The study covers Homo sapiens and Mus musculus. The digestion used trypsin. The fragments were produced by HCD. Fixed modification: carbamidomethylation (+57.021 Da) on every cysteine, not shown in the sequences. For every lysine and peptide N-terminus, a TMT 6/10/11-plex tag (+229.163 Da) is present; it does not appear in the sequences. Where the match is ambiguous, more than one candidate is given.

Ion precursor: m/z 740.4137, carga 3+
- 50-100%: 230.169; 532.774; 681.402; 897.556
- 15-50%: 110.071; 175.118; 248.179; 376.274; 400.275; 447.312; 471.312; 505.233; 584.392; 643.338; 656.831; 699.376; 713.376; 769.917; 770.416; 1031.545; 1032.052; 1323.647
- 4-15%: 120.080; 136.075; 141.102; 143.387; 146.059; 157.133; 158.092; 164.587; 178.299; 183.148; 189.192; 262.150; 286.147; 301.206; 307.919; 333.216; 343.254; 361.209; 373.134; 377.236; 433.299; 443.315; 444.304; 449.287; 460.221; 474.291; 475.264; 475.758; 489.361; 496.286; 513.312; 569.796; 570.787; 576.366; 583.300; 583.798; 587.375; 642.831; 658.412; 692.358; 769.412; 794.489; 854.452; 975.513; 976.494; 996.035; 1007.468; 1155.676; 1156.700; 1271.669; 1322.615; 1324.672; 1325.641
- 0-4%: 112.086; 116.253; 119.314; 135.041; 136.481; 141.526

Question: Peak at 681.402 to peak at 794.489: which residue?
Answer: The gap comes to 113.087. The residue that fits is leucine or isoleucine (L/I), residue mass 113.084.

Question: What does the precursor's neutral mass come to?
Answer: In daltons, 2218.219, from (m/z − 1.00728) × 3.

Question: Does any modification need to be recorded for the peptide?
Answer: The answer is no.

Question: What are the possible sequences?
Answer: SCKDDTFLLPAPLQR, near certain

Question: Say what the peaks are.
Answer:
imm. R-NH3	112.086
imm. F	120.080
y1-NH3	158.092
y1	175.118
cleaved tag	230.169
y2-NH3	286.147
b4^2+	475.264
y4-NH3	496.286
y4	513.312
b5^2+	532.774
b6^2+	583.300
b6^2+ 13C	583.798
b7^2+	656.831
y6	681.402
b8^2+	713.376
b9^2+	769.917
b9^2+ 13C	770.416
y7	794.489
y10	1155.676